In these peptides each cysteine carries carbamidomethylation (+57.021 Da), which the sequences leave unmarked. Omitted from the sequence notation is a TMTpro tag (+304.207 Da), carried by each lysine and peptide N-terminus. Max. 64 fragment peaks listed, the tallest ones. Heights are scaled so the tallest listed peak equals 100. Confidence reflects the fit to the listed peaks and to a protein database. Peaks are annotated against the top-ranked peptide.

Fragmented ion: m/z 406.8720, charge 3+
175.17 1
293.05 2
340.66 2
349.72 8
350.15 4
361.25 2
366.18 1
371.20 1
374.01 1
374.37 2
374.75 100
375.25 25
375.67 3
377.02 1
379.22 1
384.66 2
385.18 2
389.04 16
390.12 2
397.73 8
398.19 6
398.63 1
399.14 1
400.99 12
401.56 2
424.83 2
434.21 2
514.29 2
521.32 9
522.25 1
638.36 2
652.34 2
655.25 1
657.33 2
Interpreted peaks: 349.72 (y6²⁺); 521.32 (b2 +SE); 400.99 (prec-H2O³⁺); 522.25 (b2+i)
Best hit: SEPSDHSR - probable
Modifications: only the fixed ones | Molecular formula: C43[13C]7H80N14[15N]2O19 | Calculated mass: 1217.5961 Da | Precursor error: -1.6 ppm | Share of listed intensity explained: 13% | Bonds covered: 1 of 7 | Protein: Tight junction protein 1 (TJP1, Q07157) | Location: 320-327 | Order not fixed by the main ion series: S1-E2, P3-R8

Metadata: The sample analysed here came from Homo sapiens. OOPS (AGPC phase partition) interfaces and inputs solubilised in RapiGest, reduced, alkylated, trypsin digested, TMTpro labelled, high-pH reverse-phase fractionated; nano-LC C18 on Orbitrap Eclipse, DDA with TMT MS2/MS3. Conditions of this sample: material: cultured cells; extract: OOPS interface (RNA-bound proteins); mixed conditions: mesothelioma patient-derived cell lines 7T, 8T, 13T and healthy primary control cells. Protease used: trypsin. Peptide fragmentation: CID. Fragment tolerance: 0.5 m/z.